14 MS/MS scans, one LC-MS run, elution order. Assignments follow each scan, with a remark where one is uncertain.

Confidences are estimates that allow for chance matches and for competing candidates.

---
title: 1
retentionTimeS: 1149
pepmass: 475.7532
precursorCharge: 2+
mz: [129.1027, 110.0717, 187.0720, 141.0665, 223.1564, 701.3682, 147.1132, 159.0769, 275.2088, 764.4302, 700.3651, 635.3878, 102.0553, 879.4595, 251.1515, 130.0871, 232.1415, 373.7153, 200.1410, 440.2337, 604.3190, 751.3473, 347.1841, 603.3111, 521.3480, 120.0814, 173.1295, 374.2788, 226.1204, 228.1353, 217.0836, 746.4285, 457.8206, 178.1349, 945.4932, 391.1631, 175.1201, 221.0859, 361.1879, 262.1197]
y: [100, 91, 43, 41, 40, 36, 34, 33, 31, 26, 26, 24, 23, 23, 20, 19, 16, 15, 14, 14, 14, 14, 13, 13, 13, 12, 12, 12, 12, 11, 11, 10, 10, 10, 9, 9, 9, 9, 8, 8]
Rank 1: ADENFVKK (confidence 99%)
Protein: Peptidyl-prolyl cis-trans isomerase C, mitochondrial (CPR3, P25719); Specificity: one end was not made by the enzyme
Interpreted peaks:
147.1132,y1 +K
275.2088,y2 +K
374.2788,y3 +V
521.3480,y4 +F
635.3878,y5 +N
764.4302,y6 +E
879.4595,y7 +D
440.2337,y7 2+
187.0720,b2 +AD
129.1027,y1-H2O
130.0871,y1-NH3
746.4285,y6-H2O
373.7153,y6-H2O 2+
159.0769,a2
361.1879,NFV internal
391.1631,ENF internal
102.0553,Imm-E
120.0814,Imm-F

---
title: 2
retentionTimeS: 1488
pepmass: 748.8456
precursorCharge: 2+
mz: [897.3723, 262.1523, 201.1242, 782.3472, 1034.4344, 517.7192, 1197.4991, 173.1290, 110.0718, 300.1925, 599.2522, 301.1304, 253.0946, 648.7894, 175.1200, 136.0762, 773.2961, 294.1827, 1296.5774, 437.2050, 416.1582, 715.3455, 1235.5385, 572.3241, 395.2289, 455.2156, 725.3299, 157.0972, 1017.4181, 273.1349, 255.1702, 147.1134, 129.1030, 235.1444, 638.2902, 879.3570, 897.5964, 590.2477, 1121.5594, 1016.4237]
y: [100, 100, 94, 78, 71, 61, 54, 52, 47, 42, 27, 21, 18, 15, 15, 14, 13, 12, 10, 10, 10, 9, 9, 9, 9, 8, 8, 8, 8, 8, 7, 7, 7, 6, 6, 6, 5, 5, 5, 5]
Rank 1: SLVYHDGSFNDSR (confidence 99%)
Protein: Glycerol-3-phosphate dehydrogenase, mitochondrial (GUT2, P32191); Specificity: one end was not made by the enzyme
Interpreted peaks:
175.1200,y1 +R
262.1523,y2 +S
638.2902,y5 +FND
725.3299,y6 +S
782.3472,y7 +G
897.3723,y8 +D
1034.4344,y9 +H
517.7192,y9 2+
1197.4991,y10 +Y
599.2522,y10 2+
1296.5774,y11 +V
648.7894,y11 2+
201.1242,b2 +SL
300.1925,b3 +V
715.3455,b6 +YHD
1235.5385,b11
879.3570,y8-H2O
1016.4237,y9-H2O
590.2477,y10-H2O 2+
173.1290,a2
253.0946,HD internal
273.1349,YH-CO internal
301.1304,YH internal
416.1582,YHD internal
110.0718,Imm-H
136.0762,Imm-Y

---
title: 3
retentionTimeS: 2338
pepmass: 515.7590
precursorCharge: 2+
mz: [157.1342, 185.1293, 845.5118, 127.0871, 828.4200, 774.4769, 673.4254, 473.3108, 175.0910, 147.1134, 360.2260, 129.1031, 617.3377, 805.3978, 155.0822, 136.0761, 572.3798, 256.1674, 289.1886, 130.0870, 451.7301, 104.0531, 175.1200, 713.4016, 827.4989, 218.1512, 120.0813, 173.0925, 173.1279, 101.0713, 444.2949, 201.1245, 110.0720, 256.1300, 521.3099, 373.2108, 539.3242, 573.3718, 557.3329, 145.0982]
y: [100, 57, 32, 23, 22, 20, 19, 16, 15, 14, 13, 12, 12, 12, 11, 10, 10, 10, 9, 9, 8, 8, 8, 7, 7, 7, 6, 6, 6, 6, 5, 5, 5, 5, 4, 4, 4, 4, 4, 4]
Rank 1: GAPGMPEMLK (confidence 85%); else another sequence or form (confidence 15%)
Protein: Dihydroxy-acid dehydratase, mitochondrial (ILV3, P39522)
Interpreted peaks:
147.1134,y1 +K
617.3377,y5
805.3978,y7 +GM
451.7301,y8 2+ +P
129.1031,y1-H2O
130.0870,y1-NH3
101.0713,a2
104.0531,Imm-M

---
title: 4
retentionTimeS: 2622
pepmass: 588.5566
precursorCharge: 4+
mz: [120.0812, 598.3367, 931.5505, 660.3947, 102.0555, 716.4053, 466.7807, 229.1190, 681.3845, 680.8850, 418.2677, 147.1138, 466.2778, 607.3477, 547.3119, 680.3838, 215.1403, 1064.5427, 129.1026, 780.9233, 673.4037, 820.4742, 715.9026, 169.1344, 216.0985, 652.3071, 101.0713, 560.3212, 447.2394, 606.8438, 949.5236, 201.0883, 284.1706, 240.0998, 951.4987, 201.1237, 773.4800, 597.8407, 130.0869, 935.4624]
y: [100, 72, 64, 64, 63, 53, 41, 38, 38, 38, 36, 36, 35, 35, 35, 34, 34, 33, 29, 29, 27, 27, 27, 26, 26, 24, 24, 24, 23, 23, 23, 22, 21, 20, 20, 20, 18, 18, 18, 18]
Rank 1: not identified

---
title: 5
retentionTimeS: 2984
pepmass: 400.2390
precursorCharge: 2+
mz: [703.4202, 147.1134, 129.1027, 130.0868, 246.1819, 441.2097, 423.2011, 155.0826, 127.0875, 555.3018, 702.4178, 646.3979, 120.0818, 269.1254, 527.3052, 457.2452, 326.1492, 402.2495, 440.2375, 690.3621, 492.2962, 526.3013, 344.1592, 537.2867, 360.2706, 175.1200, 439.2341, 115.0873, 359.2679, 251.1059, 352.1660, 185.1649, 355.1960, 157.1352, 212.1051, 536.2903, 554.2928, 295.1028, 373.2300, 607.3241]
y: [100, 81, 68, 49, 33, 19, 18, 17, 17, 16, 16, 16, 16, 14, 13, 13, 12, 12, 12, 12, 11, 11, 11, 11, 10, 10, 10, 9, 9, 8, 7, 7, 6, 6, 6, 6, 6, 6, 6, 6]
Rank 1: PGGGTALVK (confidence 99%)
Protein: Heat shock protein 60, mitochondrial (HSP60, P19882); Specificity: one end was not made by the enzyme
Interpreted peaks:
147.1134,y1 +K
246.1819,y2 +V
359.2679,y3 +L
702.4178,y8
155.0826,b2 +PG
212.1051,b3 +G
269.1254,b4 +G
441.2097,b6 +TA
554.2928,b7 +L
129.1027,y1-H2O
130.0868,y1-NH3
352.1660,b5-H2O
423.2011,b6-H2O
536.2903,b7-H2O
127.0875,a2
526.3013,a7

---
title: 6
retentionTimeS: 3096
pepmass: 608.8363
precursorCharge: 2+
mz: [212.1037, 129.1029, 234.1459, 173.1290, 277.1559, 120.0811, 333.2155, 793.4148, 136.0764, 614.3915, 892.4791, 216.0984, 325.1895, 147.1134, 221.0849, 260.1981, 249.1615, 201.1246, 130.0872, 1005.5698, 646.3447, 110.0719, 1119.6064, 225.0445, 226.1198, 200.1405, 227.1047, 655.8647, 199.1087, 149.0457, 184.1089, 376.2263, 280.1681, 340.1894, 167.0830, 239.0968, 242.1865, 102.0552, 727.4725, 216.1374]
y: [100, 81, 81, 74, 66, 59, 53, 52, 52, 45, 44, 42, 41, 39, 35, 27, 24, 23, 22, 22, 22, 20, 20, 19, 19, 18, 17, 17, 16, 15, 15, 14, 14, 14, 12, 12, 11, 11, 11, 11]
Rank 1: PNIVFADAELK (confidence 99%)
Protein: Potassium-activated aldehyde dehydrogenase, mitochondrial (ALD4, P46367); Specificity: one end was not made by the enzyme
Interpreted peaks:
147.1134,y1 +K
260.1981,y2 +L
646.3447,y6
793.4148,y7 +F
892.4791,y8 +V
1005.5698,y9 +I
1119.6064,y10 +N
212.1037,b2 +PN
325.1895,b3 +I
129.1029,y1-H2O
130.0872,y1-NH3
242.1865,y2-H2O
184.1089,a2
102.0552,Imm-E
120.0811,Imm-F

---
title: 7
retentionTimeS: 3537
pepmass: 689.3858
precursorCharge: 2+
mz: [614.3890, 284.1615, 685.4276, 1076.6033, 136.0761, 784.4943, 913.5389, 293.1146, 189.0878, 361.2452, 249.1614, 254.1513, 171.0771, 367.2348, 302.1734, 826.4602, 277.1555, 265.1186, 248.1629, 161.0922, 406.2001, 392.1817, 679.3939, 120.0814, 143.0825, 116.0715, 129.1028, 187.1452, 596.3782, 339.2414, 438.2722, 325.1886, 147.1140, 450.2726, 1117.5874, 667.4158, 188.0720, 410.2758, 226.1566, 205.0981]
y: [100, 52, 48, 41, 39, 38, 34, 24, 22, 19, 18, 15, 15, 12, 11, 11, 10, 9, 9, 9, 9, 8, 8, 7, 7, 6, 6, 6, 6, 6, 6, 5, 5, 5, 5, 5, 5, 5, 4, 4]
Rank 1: STIYEVAPGVLTK (confidence 99%)
Protein: Citrate synthase, mitochondrial (CIT1, P00890); Specificity: one end was not made by the enzyme
Interpreted peaks:
147.1140,y1 +K
248.1629,y2 +T
361.2452,y3 +L
614.3890,y6 +PGV
685.4276,y7 +A
784.4943,y8 +V
913.5389,y9 +E
1076.6033,y10 +Y
189.0878,b2 +ST
302.1734,b3 +I
129.1028,y1-H2O
596.3782,y6-H2O
667.4158,y7-H2O
171.0771,b2-H2O
284.1615,b3-H2O
161.0922,a2
249.1614,IY-CO internal
254.1513,PGV internal
265.1186,YE-CO internal
277.1555,IY internal
293.1146,YE internal
325.1886,VAPG internal
367.2348,PGVL internal
392.1817,YEV internal
406.2001,IYE internal
136.0761,Imm-Y

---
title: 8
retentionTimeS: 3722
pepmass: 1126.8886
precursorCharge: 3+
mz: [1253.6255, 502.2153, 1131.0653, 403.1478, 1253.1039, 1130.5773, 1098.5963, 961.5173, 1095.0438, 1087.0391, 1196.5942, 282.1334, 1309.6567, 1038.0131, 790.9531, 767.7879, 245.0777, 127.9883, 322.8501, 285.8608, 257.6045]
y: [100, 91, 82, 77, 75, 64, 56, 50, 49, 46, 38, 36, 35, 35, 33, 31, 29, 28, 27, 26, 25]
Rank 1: unidentified

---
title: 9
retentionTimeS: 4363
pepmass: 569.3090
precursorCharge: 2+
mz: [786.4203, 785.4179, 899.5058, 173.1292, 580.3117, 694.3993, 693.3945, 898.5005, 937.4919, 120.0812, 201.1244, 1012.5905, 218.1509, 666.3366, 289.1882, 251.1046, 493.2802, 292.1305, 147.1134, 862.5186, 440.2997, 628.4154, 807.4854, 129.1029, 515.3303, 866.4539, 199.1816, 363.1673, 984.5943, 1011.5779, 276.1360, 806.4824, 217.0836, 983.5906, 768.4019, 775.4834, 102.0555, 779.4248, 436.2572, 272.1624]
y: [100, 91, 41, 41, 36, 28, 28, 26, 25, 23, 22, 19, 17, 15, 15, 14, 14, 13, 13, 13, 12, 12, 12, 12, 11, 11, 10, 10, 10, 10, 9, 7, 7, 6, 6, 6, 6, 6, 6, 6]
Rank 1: SIASIFAWSR (confidence 80%); else another sequence or form (confidence 20%)
Interpreted peaks:
666.3366,y5
779.4248,y6 +I
866.4539,y7 +S
937.4919,y8 +A
201.1244,b2 +SI
272.1624,b3 +A
173.1292,a2
120.0812,Imm-F

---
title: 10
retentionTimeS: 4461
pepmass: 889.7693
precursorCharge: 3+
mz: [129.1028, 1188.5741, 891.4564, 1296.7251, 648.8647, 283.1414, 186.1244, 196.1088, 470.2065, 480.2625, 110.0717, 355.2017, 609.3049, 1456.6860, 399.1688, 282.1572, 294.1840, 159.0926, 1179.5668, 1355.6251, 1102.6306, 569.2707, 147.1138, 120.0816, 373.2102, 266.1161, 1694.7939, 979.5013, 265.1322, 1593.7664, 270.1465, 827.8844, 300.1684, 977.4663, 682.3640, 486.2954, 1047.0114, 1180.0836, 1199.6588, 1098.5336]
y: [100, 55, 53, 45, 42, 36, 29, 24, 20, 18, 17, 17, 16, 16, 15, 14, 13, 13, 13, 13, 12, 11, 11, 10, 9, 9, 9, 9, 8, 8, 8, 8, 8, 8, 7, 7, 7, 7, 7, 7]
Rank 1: FTSGDIKAAASASSVSSSGASSSSSKSSK at M+1 (confidence 30%); else another sequence or form (confidence 70%)
Interpreted peaks:
147.1138,y1 +K
891.4564,b9
827.8844,b18 2+
129.1028,y1-H2O
1355.6251,y15-NH3
1694.7939,b19-NH3
120.0816,Imm-F

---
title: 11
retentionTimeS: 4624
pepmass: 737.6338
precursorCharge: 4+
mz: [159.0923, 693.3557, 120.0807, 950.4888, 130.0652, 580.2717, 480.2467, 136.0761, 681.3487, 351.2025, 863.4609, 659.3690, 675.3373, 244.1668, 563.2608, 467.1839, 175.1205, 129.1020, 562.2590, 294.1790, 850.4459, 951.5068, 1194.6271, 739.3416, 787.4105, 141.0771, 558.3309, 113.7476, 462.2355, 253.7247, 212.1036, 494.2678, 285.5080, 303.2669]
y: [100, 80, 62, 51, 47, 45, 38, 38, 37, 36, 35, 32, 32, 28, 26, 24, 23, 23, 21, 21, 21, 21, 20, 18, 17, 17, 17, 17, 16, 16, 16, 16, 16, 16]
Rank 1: EAHELIPLFKN[+0.9840]GQYLGWSGFTGVGTPK (confidence 85%); else another sequence or form (confidence 15%)
Protein: Acetyl-CoA hydrolase (ACH1, P32316)
Interpreted peaks:
244.1668,y2 +PK
558.3309,y6
659.3690,y7 +T
863.4609,y9 +GF
950.4888,y10 +S
467.1839,b4
580.2717,b5 +L
693.3557,b6 +I
129.1020,y1-H2O
562.2590,b5-H2O
675.3373,b6-H2O
462.2355,GQYL internal
120.0807,Imm-F
136.0761,Imm-Y
159.0923,Imm-W

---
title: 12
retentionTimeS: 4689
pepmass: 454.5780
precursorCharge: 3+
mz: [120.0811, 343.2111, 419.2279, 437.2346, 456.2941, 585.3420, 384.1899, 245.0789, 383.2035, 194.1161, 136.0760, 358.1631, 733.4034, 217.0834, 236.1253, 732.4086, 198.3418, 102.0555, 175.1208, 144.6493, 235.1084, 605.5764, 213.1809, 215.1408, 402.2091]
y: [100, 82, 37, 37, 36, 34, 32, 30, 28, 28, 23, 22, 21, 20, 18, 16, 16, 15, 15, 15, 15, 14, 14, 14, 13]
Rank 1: DELASIFELPAR at M+1 (confidence 99%)
Protein: Alpha-ketoglutarate dehydrogenase subunit 4, mitochondrial (YMR31, P19955)
Interpreted peaks:
175.1208,y1 +R
343.2111,y3 +PA
456.2941,y4 +L
585.3420,y5 +E
732.4086,y6 +F
245.0789,b2 +DE
358.1631,b3 +L
217.0834,a2
102.0555,Imm-E
120.0811,Imm-F

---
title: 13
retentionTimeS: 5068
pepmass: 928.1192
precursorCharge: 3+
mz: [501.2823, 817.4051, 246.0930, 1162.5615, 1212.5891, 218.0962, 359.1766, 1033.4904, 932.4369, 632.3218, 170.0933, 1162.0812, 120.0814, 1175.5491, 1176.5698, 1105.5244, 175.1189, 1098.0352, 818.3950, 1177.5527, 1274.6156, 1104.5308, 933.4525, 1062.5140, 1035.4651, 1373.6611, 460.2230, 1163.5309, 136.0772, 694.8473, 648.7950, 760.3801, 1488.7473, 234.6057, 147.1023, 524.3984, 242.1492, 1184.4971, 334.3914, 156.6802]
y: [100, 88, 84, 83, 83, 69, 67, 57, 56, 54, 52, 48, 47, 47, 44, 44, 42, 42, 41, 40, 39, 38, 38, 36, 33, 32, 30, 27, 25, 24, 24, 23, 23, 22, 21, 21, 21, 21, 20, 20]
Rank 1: NMITGAAQMDGAIIVVAATDGQMPQTR, carrying a sodium ion in place of a proton (+21.982 Da) at an undetermined site (confidence 90%)
Protein: Elongation factor Tu, mitochondrial (TUF1, P02992)
Interpreted peaks:
175.1189,y1 +R
501.2823,y4 +PQT
632.3218,y5 +M
760.3801,y6 +Q
817.4051,y7 +G
932.4369,y8 +D
1033.4904,y9 +T
1104.5308,y10 +A
1175.5491,y11 +A
1274.6156,y12 +V
1373.6611,y13 +V
1062.5140,y20 2+
1098.0352,y21 2+ +A
1162.0812,y23 2+ +GA
1212.5891,y24 2+ +T
246.0930,b2 +NM
359.1766,b3 +I
460.2230,b4 +T
218.0962,a2
242.1492,GAI internal
1105.5244,y10 13C

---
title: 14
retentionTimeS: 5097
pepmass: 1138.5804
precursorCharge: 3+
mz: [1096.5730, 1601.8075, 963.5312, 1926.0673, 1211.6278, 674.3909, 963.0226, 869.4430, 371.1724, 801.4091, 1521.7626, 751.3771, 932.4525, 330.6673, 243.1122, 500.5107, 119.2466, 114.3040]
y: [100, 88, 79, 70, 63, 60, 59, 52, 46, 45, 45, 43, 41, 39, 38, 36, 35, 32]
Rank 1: VINDAFGIEEGLM[+15.9949]TTVHSLTATQKTVDGPSHK at M+1 (confidence 40%); else another sequence or form (confidence 60%)
Interpreted peaks:
1096.5730,y10
1521.7626,b29 2+

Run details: The specimen is from Saccharomyces cerevisiae. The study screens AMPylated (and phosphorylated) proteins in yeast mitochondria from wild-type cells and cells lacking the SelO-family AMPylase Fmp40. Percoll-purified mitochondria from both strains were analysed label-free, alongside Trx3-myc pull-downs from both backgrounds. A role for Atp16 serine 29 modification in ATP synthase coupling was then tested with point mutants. Experimental condition: material: mitochondria; genotype: wild type; method: Orbitrap Exploris 480, DDA positive mode. The proteins had been digested by trypsin. Fragmentation was carried out by HCD.